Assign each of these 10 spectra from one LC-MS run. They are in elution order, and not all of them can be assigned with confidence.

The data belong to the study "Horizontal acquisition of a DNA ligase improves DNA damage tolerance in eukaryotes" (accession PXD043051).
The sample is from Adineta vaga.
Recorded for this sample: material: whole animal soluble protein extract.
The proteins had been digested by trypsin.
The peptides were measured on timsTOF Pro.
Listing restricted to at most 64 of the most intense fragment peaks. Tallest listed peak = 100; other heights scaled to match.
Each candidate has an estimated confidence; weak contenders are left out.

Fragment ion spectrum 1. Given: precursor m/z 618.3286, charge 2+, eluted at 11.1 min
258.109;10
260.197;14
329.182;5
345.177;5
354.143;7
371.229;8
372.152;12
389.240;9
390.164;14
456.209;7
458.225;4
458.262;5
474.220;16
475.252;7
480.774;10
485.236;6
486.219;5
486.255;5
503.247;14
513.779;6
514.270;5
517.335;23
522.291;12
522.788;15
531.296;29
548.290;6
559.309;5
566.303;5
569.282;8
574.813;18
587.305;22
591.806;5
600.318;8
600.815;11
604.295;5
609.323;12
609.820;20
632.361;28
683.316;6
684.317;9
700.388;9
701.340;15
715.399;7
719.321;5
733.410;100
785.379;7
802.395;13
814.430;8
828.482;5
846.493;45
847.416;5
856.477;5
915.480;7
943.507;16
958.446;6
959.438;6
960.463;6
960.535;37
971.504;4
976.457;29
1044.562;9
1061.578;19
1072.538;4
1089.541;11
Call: unidentified
Observed mass: 1234.643 Da

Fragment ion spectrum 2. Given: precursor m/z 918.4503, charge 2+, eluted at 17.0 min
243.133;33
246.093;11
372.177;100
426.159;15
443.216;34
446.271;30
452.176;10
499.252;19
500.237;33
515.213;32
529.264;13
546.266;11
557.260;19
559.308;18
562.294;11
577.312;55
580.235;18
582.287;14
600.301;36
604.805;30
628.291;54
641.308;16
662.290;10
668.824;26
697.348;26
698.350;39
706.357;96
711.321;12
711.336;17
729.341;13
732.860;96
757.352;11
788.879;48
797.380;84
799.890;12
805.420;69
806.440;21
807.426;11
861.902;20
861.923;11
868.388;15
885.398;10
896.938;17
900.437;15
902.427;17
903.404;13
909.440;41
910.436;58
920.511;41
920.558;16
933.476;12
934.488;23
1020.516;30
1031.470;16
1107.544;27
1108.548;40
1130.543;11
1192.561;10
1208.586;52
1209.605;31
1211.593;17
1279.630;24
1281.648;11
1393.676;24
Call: LEEAGGATSSQVEMNK(cam)K 70% / anything else 30%
Observed mass: 1834.886 Da
Peak assignments: [(446.271, "y3"), (577.312, "y4"), (706.357, "y5"), (805.420, "y6"), (933.476, "y7"), (1020.516, "y8"), (1107.544, "y9"), (1208.586, "y10"), (604.805, "y10++"), (1279.630, "y11"), (668.824, "y12++"), (1393.676, "y13"), (697.348, "y13++"), (732.860, "y14++"), (797.380, "y15++"), (861.902, "y16++"), (243.133, "b2"), (372.177, "b3"), (443.216, "b4"), (500.237, "b5"), (557.260, "b6"), (628.291, "b7"), (729.341, "b8"), (903.404, "b10"), (1031.470, "b11"), (1130.543, "b12"), (788.879, "y15-NH3++"), (711.336, "b8-H2O"), (885.398, "b10-H2O"), (529.264, "a6"), (600.301, "a7"), (909.440, "prec-H2O++"), (246.093, "int. MN")]

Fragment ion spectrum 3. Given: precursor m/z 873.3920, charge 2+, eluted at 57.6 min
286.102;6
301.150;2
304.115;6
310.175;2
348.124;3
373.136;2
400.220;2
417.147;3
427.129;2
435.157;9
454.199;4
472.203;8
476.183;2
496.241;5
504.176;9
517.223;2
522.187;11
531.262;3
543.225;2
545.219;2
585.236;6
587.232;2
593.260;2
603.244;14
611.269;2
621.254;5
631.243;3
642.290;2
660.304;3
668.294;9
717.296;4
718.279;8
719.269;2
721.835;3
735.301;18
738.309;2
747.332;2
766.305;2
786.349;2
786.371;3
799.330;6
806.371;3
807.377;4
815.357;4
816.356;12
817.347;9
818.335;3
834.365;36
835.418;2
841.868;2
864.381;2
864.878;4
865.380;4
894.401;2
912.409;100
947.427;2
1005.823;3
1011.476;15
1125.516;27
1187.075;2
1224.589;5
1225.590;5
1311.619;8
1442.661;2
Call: SSEMSVNVPFGDGEYK 75% / anything else 25%
Observed mass: 1744.769 Da
Peak assignments: [(310.175, "y2"), (496.241, "y4"), (611.269, "y5"), (668.294, "y6"), (815.357, "y7"), (912.409, "y8"), (1011.476, "y9"), (1125.516, "y10"), (1224.589, "y11"), (1311.619, "y12"), (1442.661, "y13"), (721.835, "y13++"), (786.349, "y14++"), (304.115, "b3"), (435.157, "b4"), (522.187, "b5"), (621.254, "b6"), (735.301, "b7"), (834.365, "b8"), (593.260, "y5-H2O"), (894.401, "y8-H2O"), (286.102, "b3-H2O"), (417.147, "b4-H2O"), (504.176, "b5-H2O"), (603.244, "b6-H2O"), (816.356, "b8-H2O"), (817.347, "b8-NH3"), (806.371, "a8"), (864.381, "prec-H2O++"), (864.878, "prec-NH3++"), (301.150, "int. SVN"), (348.124, "int. SEM"), (400.220, "int. SVNV"), (865.380, "prec-NH3++ isotope"), (1225.590, "y11 isotope")]

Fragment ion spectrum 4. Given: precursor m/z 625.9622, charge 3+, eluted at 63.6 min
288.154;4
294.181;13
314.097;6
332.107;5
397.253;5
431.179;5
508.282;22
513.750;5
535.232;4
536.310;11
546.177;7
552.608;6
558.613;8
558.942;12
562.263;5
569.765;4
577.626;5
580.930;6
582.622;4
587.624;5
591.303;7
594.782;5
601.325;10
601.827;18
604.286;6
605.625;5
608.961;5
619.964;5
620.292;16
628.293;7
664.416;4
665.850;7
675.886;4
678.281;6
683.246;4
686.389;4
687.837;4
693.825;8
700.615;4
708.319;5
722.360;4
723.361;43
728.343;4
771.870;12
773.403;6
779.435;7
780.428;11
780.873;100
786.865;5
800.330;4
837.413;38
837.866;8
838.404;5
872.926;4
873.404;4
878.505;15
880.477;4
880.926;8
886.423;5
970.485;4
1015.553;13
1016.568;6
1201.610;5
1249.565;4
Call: not identified
Observed mass: 1874.865 Da

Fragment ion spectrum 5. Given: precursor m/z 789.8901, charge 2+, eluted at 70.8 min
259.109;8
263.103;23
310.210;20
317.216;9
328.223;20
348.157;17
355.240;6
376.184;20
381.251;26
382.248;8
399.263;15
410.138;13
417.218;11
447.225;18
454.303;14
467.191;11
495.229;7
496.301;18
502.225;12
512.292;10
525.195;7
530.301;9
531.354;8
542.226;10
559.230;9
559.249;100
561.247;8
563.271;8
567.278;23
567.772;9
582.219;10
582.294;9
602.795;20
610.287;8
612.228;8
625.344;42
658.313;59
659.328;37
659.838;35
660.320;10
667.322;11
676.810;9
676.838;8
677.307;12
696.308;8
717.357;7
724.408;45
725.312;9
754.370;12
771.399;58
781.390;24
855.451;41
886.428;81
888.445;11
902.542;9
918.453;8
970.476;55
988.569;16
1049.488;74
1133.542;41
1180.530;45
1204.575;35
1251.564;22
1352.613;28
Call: LLTAMYDLVGET(-h2o)DR 45% / LLTAMYDLVGETD(-h2o)R 25% / LLTAMYDLVGE(-h2o)TDR 20%
Positional isomers that this scan does not fully resolve.
Observed mass: 1577.766 Da
Peak assignments (first sequence): [(502.225, "y4"), (559.249, "y5"), (658.313, "y6"), (771.399, "y7"), (886.428, "y8"), (1049.488, "y9"), (1180.530, "y10"), (1251.564, "y11"), (1352.613, "y12"), (676.810, "y12++"), (328.223, "b3"), (399.263, "b4"), (530.301, "b5"), (754.370, "y7-NH3"), (310.210, "b3-H2O"), (381.251, "b4-H2O"), (512.292, "b5-H2O"), (410.138, "int. MYD"), (417.218, "int. LTAM"), (677.307, "y12++ isotope")]

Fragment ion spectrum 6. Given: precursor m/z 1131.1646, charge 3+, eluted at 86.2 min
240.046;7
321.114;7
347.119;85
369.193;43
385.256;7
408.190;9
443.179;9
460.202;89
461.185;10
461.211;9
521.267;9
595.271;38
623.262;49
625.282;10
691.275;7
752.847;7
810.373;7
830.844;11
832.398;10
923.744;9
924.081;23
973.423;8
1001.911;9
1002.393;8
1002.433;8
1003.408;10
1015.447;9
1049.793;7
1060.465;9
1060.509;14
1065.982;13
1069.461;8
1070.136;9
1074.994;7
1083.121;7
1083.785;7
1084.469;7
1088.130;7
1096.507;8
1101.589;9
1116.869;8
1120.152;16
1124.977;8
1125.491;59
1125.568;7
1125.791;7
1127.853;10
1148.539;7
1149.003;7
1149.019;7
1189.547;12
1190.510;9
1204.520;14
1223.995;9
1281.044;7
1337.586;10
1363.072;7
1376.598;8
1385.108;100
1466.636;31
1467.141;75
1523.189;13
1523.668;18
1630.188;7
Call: WC(cam)IYPTYDYTHC(cam)LNDSIEN(deam)ISHSLC(cam)TK 98%
Precursor mass error: +2.6 ppm
Share of listed intensity explained: 61%
Observed mass: 3390.472 Da
Order not shown by the fragments: W1-C2, P5-Y7, D8-C12, L13-N14, S16-I17, S21-S23, C25-K27
Peak assignments: [(408.190, "y3"), (521.267, "y4"), (832.398, "y7"), (1060.509, "y9"), (1189.547, "y10"), (595.271, "y10++"), (752.847, "y13++"), (1204.520, "y20++"), (1385.108, "y23++"), (1466.636, "y24++"), (1523.189, "y25++"), (347.119, "b2"), (460.202, "b3"), (623.262, "b4"), (830.844, "b12++"), (1001.911, "b15++"), (1223.995, "b19++"), (1376.598, "y23-NH3++"), (1125.491, "prec-NH3+++"), (1467.141, "y24++ isotope")]

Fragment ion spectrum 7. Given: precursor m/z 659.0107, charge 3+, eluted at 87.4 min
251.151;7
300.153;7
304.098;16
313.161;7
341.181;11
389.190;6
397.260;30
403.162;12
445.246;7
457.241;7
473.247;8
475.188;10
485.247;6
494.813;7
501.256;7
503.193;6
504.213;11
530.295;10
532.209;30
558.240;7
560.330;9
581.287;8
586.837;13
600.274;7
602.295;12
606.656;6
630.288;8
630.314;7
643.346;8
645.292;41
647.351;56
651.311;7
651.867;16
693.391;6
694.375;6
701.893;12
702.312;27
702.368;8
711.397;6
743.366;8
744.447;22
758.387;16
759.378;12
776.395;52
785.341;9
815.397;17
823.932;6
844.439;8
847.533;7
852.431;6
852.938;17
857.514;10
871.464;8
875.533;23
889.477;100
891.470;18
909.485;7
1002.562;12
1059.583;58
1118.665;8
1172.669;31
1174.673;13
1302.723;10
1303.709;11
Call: no peptide assigned
Observed mass: 1974.010 Da

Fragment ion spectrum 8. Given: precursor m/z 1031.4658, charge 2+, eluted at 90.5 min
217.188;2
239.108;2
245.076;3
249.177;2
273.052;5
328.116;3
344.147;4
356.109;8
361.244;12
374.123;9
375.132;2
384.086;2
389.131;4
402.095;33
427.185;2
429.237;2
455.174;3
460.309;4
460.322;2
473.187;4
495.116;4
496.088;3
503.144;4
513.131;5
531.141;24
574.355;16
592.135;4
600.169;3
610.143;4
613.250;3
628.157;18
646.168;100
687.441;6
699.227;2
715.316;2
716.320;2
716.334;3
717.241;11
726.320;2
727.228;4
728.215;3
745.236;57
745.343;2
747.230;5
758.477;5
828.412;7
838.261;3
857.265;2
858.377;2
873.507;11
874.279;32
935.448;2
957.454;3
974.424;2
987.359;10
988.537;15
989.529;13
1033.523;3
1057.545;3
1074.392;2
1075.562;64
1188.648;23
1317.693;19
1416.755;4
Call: C(pyrocam)EEEDVEISDDALNVLTK 75% / anything else 25%
Observed mass: 2060.917 Da
Peak assignments: [(361.244, "y3"), (460.309, "y4"), (574.355, "y5"), (687.441, "y6"), (758.477, "y7"), (873.507, "y8"), (988.537, "y9"), (1075.562, "y10"), (1188.648, "y11"), (1317.693, "y12"), (1416.755, "y13"), (273.052, "b2"), (402.095, "b3"), (531.141, "b4"), (646.168, "b5"), (745.236, "b6"), (874.279, "b7"), (987.359, "b8"), (1074.392, "b9"), (1057.545, "y10-H2O"), (384.086, "b3-H2O"), (513.131, "b4-H2O"), (628.157, "b5-H2O"), (727.228, "b6-H2O"), (503.144, "a4"), (717.241, "a6"), (245.076, "int. ED"), (344.147, "int. EDV"), (389.131, "int. SDDA"), (429.237, "int. VEIS"), (473.187, "int. EEDV")]

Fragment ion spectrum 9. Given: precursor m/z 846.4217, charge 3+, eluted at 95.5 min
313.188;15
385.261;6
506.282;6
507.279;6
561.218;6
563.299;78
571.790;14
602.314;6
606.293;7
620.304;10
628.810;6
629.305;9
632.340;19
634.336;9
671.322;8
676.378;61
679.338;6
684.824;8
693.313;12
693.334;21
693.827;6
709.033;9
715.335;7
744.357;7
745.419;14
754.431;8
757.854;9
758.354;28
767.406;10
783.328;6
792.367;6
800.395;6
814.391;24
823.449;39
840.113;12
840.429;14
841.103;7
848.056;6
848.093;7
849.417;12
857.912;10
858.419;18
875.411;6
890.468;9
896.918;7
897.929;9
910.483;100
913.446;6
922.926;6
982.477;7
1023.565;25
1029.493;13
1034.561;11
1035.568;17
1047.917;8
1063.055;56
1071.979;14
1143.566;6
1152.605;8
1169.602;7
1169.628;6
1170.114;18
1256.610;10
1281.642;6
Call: LLYHLNC(cam)DLNEEIAFVGN(deam)MIR via the M+2 peak 25% / LLYHLNC(cam)DLNEEIAFVGNMIR via the M+3 peak 10% / anything else 65%
Deamidation and a 13C precursor both add about 1 Da.
Observed mass: 2536.243 Da (M+2 peak)
Peak assignments (first sequence): [(754.431, "b6"), (1029.493, "b8"), (571.790, "b9++"), (1256.610, "b10"), (628.810, "b10++"), (693.334, "b11++"), (757.854, "b12++"), (814.391, "b13++"), (620.304, "b10-NH3++"), (684.824, "b11-NH3++"), (758.354, "b12++ isotope")]

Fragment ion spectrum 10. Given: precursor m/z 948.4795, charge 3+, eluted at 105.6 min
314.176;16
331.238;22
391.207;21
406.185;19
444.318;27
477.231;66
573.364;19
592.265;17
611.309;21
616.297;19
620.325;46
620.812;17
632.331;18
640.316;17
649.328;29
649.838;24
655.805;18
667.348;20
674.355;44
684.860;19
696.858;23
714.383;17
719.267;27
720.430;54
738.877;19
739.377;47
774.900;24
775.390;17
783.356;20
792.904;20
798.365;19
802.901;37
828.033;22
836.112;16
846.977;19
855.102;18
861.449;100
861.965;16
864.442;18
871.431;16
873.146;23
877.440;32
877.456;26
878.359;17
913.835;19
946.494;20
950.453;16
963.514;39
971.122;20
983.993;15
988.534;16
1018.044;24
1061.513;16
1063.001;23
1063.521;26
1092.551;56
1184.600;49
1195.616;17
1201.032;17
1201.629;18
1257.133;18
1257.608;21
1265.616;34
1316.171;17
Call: not identified
Observed mass: 2842.417 Da